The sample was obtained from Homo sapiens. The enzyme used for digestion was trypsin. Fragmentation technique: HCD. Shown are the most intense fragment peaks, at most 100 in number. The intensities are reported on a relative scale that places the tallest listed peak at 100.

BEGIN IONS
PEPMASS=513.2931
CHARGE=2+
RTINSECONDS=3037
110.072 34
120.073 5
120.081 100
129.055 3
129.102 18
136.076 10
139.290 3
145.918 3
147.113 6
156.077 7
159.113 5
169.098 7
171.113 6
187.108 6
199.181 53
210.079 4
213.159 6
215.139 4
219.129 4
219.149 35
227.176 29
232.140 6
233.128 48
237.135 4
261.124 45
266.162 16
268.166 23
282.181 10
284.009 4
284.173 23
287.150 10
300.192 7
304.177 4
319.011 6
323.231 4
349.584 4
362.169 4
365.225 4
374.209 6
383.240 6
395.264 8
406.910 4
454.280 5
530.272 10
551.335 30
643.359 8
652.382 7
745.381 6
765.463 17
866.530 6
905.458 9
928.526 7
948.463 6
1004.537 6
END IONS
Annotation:
147.11: y1 +K
284.17: y2 +H
383.24: y3 +V
454.28: y4 +A
551.34: y5 +P
652.38: y6 +T
765.46: y7 +I
928.53: y8 +Y
261.12: b2 +PY
374.21: b3 +I
129.10: y1-H2O
266.16: y2-H2O
219.13: y4-NH3^2
233.13: a2
268.17: int. PAV
110.07: immonium H
136.08: immonium Y
Best hit: PYITPAVHK
Confidence in the match: 0.99
PTMs: none
Theoretical neutral mass: 1024.5706 Da
Mass error: +1.1 ppm
Protein: N(6)-adenine-specific methyltransferase METTL4 (METTL4, Q8N3J2)
Residues: 98-106
Organism: Homo sapiens
Neutral mass: 1024.572 Da
Order taken from the database: none